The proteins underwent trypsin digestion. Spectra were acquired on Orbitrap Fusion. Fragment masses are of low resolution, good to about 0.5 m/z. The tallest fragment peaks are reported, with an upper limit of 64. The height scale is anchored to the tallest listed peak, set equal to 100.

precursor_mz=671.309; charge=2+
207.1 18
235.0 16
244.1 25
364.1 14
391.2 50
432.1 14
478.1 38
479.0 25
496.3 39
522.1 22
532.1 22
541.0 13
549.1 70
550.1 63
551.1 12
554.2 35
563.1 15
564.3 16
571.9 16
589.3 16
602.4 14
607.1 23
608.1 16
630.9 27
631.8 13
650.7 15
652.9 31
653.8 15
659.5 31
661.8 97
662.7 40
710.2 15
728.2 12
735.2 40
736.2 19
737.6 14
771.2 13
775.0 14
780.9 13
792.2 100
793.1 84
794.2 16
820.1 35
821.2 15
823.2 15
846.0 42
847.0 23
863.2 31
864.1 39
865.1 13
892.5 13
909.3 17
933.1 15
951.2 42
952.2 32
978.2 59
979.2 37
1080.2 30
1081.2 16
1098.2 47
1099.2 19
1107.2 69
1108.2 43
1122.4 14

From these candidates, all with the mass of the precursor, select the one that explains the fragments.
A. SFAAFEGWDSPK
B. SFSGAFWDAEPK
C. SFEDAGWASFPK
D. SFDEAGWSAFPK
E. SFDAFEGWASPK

Choice C (SFEDAGWASFPK). Compare the matched b and y ions: 8 for A, 6 for B, 20 for C, 17 for D and 6 for E.

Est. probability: 0.99
Assigned peaks: 792.2 [y7], 661.8 [parent-H2O++], 549.1 [y5], 1107.2 [y10], 978.2 [y9], 391.2 [y3], 1098.2 [b10], 1108.2 [y10 isotope], 951.2 [b9], 735.2 [y6], 864.1 [b8], 478.1 [y4], 979.2 [y9 isotope], 554.2 [y10++], 952.2 [b9 isotope], 863.2 [y8], 479.0 [b4], 244.1 [y2], 607.1 [b6], 522.1 [a5], 532.1 [y5-NH3 or b5-H2O], 1099.2 [b10 isotope], 736.2 [y6 isotope], 235.0 [b2], 933.1 [b9-H2O], 364.1 [b3], 432.1 [y8++], 865.1 [b8 isotope]